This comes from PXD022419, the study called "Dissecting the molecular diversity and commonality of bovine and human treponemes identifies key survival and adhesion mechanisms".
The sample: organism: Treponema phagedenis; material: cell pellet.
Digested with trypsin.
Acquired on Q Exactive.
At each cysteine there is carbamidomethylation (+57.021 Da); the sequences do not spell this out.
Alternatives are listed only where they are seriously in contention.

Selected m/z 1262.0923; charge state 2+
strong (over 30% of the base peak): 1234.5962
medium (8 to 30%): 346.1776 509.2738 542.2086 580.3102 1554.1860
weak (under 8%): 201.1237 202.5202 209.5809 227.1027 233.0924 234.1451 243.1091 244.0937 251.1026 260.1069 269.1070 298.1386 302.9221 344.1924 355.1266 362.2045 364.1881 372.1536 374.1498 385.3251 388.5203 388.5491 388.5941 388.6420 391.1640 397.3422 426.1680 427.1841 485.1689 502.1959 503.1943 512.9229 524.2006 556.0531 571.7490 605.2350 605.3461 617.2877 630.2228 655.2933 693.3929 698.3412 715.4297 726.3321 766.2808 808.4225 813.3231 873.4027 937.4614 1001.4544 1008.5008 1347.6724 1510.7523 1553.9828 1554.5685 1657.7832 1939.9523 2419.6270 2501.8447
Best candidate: YSIMQNEFYIPEAEDIAFQSK
Assignment confidence: confident
Also possible: nothing close
Modifications: none | Elemental formula: C115H167N25O37S | Share of listed intensity explained: 70% | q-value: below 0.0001 | Source protein: Flavin-dependent thymidylate synthase (thyX, A0AAE6IWR5) | Residues: 105-125 | Residues the ladder does not order: Y1-S2, M4-F8, P11-E12, S20-K21
Explained peaks:
- internal-SI, 201.1237
- internal-PE, 227.1027
- b_2-H2O, 233.0924
- y_2, 234.1451
- internal-QN, 243.1091
- internal-NE, 244.0937
- b_2, 251.1026
- internal-MQ, 260.1069
- internal-PEA, 298.1386
- y_3-H2O, 344.1924
- b_3-H2O, 346.1776
- y_3, 362.2045
- b_3, 364.1881
- internal-QNE, 372.1536
- internal-MQN, 374.1498
- internal-NEF, 391.1640
- internal-PEAE, 427.1841
- internal-MQNE, 503.1943
- y_4, 509.2738
- internal-PEAED, 542.2086
- y_5, 580.3102
- internal-PEAEDI, 655.2933
- y_6, 693.3929
- y_7, 808.4225
- y_8, 937.4614
- y_9, 1008.5008
- y_11, 1234.5962
- y_12, 1347.6724
- y_13, 1510.7523